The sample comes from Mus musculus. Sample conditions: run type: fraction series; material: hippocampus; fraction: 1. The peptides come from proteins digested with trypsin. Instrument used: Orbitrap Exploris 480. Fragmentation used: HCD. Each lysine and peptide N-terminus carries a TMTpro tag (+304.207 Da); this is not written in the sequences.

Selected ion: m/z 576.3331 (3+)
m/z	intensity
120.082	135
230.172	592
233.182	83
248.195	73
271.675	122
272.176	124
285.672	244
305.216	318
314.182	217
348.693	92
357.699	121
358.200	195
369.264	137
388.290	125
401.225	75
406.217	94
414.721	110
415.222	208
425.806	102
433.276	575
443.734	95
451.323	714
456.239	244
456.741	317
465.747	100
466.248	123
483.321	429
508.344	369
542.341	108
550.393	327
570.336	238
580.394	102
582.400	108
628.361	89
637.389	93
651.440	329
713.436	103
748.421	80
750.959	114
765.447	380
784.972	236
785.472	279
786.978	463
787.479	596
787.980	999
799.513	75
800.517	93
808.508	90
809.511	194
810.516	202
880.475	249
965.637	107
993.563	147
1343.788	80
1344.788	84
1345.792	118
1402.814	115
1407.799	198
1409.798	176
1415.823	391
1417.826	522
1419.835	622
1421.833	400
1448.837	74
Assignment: QHGSNTFTVK
Certainty: 0.99
Competing matches: -
Mods: only the fixed ones
Elemental formula: C64[13C]14H125N17[15N]4O22
Mass error: +6.7 ppm
Explained intensity: 26%
Precursor neutral mass: 1725.977 Da
Peak identities: [(451.32, "y1"), (433.28, "b1"), (651.44, "y3"), (550.39, "y2"), (305.22, "intact tag"), (456.24, "b6-18^2"), (285.67, "b2^2"), (570.34, "b2"), (314.18, "b3^2"), (120.08, "immonium F"), (357.70, "b4^2"), (414.72, "b5^2"), (542.34, "a2"), (348.69, "b4-18^2")]